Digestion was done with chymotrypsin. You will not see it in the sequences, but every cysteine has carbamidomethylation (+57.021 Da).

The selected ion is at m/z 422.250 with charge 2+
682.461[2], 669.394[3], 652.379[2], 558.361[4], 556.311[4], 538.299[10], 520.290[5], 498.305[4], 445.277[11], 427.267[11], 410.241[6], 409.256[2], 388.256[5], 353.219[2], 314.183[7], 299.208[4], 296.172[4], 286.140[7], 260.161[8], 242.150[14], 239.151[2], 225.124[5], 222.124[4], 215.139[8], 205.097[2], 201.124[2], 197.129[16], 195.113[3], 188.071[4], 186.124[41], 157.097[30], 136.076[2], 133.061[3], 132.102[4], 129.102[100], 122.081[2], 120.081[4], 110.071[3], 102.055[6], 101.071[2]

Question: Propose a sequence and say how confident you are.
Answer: GVELGKQL 99%

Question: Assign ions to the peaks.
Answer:
- imm(Q), 101.071
- imm(E), 102.055
- a2, 129.102
- y1, 132.102
- b2, 157.097
- int. GK, 186.124
- y2-H2O, 242.150
- y2, 260.161
- b3, 286.140
- int. LGK, 299.208
- int. GKQ, 314.183
- y3, 388.256
- y4-H2O, 427.267
- y4, 445.277
- y5, 558.361
- y6-H2O, 669.394

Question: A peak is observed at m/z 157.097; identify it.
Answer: Peak at m/z 157.097, assigned b2: the first 2 residues (GV), charge 1+.

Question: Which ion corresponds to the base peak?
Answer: The annotation at m/z 129.102 is a2, which stands for the first 2 residues (GV), charge 1+, minus CO.

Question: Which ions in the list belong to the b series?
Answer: b2 and b3.